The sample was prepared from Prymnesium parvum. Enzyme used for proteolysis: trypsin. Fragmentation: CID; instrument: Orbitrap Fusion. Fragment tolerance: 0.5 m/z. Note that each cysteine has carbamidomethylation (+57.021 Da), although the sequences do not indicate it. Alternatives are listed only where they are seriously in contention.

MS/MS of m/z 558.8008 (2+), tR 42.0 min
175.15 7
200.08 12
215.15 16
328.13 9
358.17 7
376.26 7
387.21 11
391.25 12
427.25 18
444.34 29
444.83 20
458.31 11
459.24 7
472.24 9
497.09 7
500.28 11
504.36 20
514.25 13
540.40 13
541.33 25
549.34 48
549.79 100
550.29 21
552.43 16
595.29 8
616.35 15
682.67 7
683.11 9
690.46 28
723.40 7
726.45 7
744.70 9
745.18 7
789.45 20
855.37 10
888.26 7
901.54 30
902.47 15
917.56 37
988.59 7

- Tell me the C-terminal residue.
  The residue is arginine (R).

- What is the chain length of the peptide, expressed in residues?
  Its length is 10 residues.

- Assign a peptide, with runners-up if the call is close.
  AQQVSVLSER (0.99)

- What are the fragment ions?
  549.79 -> precursor-H2O++; 917.56 -> y8; 690.46 -> y6; 789.45 -> y7; 504.36 -> y4; 427.25 -> b4; 514.25 -> b5; 391.25 -> y3; 200.08 -> b2; 328.13 -> b3; 595.29 -> b6-H2O; 175.15 -> y1; 726.45 -> b7

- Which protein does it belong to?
  Uncharacterized protein (AB1Y20_010305, A0AB34K935), residues 86 to 95.

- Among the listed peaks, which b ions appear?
  b2, b3, b4, b5 and b7.

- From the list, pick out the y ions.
  y1, y3, y4, y6, y7 and y8.

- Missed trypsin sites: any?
  No missed sites.